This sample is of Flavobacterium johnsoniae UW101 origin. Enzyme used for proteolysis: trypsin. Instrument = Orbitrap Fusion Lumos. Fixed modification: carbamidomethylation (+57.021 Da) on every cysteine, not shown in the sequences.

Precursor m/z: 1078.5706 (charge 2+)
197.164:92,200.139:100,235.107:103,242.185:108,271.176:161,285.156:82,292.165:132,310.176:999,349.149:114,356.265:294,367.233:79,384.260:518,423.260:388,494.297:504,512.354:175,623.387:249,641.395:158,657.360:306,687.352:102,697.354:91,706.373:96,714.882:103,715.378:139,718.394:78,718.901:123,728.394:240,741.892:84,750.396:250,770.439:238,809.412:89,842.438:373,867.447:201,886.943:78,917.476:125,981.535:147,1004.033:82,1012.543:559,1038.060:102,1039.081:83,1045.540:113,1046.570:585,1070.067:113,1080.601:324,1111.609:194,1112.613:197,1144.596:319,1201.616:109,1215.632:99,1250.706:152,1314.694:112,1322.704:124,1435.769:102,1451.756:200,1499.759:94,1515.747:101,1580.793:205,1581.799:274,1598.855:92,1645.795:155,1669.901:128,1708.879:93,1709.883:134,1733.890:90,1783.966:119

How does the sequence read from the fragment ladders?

Converting the precursor at m/z 1078.5706 (2+) to neutral mass gives 2155.127 Da.

y ions, from the C-terminus, starting at water plus a proton (19.018):
y2 310.176: +291.158 = a gap, perhaps K + Y
y3 423.260: +113.084 = L/I
y4 494.297: +71.037 = A
y5 657.360: +163.063 = Y
y6 728.394: +71.034 = A
y7 842.438: +114.044 = N
y9 1012.543: +170.105 = a gap, perhaps A + V, or G + L/I
y10 1111.609: +99.066 = V
y? 1515.747: +404.138 = a gap, not read here
From the last y ion up to MH+: 640.39 = a gap, not read here

b series, N-terminal residue first, counted from a proton (1.007):
b2 200.139: +199.132 = a gap, perhaps A + K
b3 271.176: +71.037 = A
b4 384.260: +113.084 = L/I
b5 512.354: +128.094 = K
b6 641.395: +129.041 = E
b7 770.439: +129.044 = E
b8 917.476: +147.037 = M(+15.99)
b9 1045.540: +128.064 = Q
b10 1144.596: +99.056 = V
b11 1201.616: +57.020 = G
b12 1314.694: +113.078 = L/I
b? 1733.890: +419.196 = a gap, not read here
From the final b ion to the whole peptide (MH+ minus water): 404.23 = a gap, not read here

Reading, N- to C-terminus: (199.132 Da)ALKEEM[Oxidation]QVGLNAYAL(291.158 Da) (unresolved stretches are given as masses). L stands for leucine or isoleucine, which have the same mass.

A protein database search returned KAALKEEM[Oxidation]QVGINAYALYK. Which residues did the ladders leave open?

199.132 = KA (calculated 199.132)
291.158 = YK (calculated 291.158)
Its calculated mass is 2155.135 Da, and the precursor gives 2155.127.

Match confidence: 0.99
Fragment assignments:
- y2, 310.176
- y3, 423.260
- y4, 494.297
- y5, 657.360
- y6, 728.394
- y7, 842.438
- y9, 1012.543
- y10, 1111.609
- y13, 1515.747
- y15++, 886.943
- b2, 200.139
- b3, 271.176
- b4, 384.260
- b5, 512.354
- b6, 641.395
- b7, 770.439
- b8, 917.476
- b9, 1045.540
- b10, 1144.596
- b11, 1201.616
- b12, 1314.694
- b13++, 714.882
- b14++, 750.396
- b16, 1733.890
- b16++, 867.447
- y2-H2O, 292.165
- y12-CH4SO, 1322.704
- y13-CH4SO, 1451.756
- y14-CH4SO, 1580.793
- y15-CH4SO, 1708.879
- b4-NH3, 367.233
- b6-H2O, 623.387
- b9-CH4SO, 981.535
- b10-CH4SO, 1080.601
- b12-CH4SO, 1250.706
- b14-NH3++, 741.892
- b15-CH4SO, 1598.855
- a4, 356.265
- p-CH4SO++, 1046.570
- p-NH3++, 1070.067
- int. AY, 235.107
- int. LK, 242.185
- int. QVG, 285.156
- int. NAY, 349.149
- b13++ M+1, 715.378
- y10 M+1, 1112.613
- y14-CH4SO M+1, 1581.799
- y15-CH4SO M+1, 1709.883